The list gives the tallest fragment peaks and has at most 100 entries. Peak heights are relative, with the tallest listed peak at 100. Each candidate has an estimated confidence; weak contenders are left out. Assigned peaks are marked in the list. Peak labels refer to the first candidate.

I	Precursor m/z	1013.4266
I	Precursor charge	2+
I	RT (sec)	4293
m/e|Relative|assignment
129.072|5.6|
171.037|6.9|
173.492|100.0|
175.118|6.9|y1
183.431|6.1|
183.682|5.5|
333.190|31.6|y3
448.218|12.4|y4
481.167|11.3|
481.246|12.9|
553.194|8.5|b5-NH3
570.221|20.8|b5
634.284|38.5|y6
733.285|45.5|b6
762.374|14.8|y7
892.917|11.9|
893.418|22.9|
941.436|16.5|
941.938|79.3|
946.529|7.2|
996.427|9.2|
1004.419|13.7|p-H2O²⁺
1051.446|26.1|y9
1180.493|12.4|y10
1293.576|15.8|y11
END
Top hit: [Gln->pyro-Glu]-QTENNYLEC[Carboxymethyl]QKGEDTGR
Confidence in the match: 0.99
PTMs: cyclisation to pyroglutamate on the N-terminus and carboxymethylation on C9 | Elemental formula: C81H124N24O35S | Theoretical neutral mass: 2024.8382 Da | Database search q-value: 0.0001 | Neutral mass: 2024.839 Da

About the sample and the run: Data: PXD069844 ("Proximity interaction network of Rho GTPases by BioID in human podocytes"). Sample: Homo sapiens. The sample: material: immortalized podocytes, streptavidin pulldown; treatment: BioID bait Cdc42; genotype: wild type. Enzyme used for proteolysis: trypsin. Analysis was carried out on Orbitrap Fusion.